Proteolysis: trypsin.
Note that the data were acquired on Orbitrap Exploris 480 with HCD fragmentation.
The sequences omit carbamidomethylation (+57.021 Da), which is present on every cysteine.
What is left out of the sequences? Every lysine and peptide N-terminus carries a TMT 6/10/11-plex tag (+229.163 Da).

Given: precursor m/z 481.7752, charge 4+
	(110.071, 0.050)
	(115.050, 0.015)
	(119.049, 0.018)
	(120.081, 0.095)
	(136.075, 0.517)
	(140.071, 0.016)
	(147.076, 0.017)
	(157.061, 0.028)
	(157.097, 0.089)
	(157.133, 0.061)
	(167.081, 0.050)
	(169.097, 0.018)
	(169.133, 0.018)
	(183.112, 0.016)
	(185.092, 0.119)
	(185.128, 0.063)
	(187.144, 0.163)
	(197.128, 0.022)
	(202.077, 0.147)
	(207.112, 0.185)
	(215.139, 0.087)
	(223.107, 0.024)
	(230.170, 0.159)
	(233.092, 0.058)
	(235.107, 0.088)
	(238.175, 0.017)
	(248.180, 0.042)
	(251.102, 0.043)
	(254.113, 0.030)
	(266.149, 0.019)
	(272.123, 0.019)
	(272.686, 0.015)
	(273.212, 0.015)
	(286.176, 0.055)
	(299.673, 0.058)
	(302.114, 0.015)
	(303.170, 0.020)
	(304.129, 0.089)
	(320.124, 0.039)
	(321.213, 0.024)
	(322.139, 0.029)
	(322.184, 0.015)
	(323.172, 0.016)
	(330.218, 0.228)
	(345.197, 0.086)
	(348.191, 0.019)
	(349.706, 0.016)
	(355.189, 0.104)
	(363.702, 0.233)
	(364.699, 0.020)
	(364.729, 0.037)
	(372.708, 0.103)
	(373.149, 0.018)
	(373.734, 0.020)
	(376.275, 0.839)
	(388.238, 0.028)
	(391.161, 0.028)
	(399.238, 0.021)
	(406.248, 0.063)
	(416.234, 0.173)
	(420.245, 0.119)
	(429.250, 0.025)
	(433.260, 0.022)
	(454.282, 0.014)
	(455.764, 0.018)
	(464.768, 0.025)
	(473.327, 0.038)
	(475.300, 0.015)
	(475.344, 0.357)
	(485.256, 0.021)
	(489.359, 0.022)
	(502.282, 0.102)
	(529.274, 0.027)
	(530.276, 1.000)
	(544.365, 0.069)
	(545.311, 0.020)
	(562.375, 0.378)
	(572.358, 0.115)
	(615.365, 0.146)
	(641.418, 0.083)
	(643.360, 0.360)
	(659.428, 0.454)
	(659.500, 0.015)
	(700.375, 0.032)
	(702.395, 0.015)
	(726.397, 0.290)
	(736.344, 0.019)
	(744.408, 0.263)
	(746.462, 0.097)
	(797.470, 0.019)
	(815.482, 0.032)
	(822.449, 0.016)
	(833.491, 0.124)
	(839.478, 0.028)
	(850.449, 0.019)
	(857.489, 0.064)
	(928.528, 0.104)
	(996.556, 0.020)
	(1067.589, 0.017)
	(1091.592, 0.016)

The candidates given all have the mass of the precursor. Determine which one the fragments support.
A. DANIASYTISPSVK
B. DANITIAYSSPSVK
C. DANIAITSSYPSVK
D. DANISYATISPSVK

Result: B, DANITIAYSSPSVK. How many b and y ions does each candidate match? 12 for A, 19 for B, 12 for C and 12 for D.

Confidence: 99%
Fragment annotation:
y1+	376.275
y2+	475.344
y2++	238.175
y3+	562.375
y4+	659.428
y4++	330.218
y5+	746.462
y5++	373.734
y6+	833.491
y7+	996.556
y8+	1067.589
b1+	345.197
b2+	416.234
b3+	530.276
b4+	643.360
b5+	744.408
b6+	857.489
b7+	928.528
b8+	1091.592
y3-H2O+	544.365
y3-H2O++	272.686
y4-H2O+	641.418
y4-H2O++	321.213
y5-H2O++	364.729
y6-H2O+	815.482
b5-H2O+	726.397
b6-H2O+	839.478
a2+	388.238
a3+	502.282
a4+	615.365
internal SP-CO	157.097
internal IA-CO	157.133
internal SP-H2O	167.081
internal SP	185.092
internal IA	185.128
internal IT-CO	187.144
internal IT-H2O	197.128
internal AY-CO	207.112
internal IT	215.139
internal YS-CO	223.107
internal YS-H2O	233.092
internal AY	235.107
internal YS	251.102
internal SSP-H2O	254.113
internal SSP	272.123
internal TIA	286.176
internal AYS-H2O	304.129
internal AYS	322.139
internal IAY	348.191
imm Y	136.075
intact tag	230.170